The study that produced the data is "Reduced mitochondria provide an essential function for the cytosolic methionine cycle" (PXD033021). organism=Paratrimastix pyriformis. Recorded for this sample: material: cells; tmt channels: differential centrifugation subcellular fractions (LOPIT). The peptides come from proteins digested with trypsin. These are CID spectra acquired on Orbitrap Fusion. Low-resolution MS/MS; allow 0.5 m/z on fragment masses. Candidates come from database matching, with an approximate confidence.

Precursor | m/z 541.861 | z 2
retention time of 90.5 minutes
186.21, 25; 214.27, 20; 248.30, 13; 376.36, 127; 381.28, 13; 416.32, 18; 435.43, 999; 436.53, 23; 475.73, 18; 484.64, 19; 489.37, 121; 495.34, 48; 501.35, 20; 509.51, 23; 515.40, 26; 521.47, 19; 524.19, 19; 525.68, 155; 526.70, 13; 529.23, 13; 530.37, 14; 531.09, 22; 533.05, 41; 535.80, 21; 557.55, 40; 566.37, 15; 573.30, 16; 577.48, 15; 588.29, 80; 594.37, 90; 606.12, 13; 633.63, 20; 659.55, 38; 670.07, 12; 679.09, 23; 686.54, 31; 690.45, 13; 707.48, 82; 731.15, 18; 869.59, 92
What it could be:
1. NVPLAVLK[TMT6plex] (very high)
Formula: C48[13C]4H92N11[15N]O12 | Calculated mass: 1081.7062 Da | Intensity explained: 68% | Bonds covered: 5 of 7 | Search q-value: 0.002 | Organism: Paratrimastix pyriformis | Order not shown by the fragments: N1-V2, P3-L4
Peaks accounted for: a2 (186.21), y1 (376.36), y6 2+ (435.43), y2 (489.37), b5 (495.34), p-H2O 2+ (533.05), b6 (594.37), y4 (659.55), b7 (707.48), y6 (869.59)